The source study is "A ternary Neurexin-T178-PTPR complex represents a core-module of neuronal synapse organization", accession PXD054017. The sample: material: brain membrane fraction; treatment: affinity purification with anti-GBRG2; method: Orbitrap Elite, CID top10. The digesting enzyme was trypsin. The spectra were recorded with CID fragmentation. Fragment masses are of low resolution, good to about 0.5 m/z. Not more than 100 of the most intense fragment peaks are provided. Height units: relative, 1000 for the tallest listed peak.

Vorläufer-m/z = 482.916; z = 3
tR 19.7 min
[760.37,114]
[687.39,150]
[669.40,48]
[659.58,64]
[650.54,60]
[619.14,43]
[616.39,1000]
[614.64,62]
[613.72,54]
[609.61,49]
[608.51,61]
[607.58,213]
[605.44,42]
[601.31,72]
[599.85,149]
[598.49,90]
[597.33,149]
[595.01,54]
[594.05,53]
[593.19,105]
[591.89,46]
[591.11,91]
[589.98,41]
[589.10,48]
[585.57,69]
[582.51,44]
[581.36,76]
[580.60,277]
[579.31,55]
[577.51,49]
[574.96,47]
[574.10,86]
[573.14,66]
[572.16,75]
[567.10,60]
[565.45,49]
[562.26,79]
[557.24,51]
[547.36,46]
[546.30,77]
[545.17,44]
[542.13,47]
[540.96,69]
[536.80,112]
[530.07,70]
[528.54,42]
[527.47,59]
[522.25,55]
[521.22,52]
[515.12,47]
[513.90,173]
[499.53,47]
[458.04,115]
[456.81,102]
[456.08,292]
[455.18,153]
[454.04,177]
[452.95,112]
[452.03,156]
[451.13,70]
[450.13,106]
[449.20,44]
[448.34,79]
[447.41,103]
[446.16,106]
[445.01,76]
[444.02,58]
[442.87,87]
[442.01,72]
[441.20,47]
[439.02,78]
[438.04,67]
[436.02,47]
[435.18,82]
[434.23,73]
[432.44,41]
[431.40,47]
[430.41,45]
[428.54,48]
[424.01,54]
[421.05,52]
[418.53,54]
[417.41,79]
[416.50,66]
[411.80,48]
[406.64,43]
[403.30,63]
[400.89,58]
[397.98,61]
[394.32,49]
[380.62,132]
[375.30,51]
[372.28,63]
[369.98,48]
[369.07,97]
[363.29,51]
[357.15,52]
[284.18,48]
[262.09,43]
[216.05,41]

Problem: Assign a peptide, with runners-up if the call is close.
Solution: SKATEGLYQANHK [very strong]

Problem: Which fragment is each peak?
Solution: y2 at 284.18, y5 at 597.33, y6 at 760.37, y6²⁺ at 380.62, y11²⁺ at 616.39, y12³⁺ at 454.04, b7 at 687.39

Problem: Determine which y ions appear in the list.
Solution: y2, y5, y6, y11 and y12.

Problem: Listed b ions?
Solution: b7.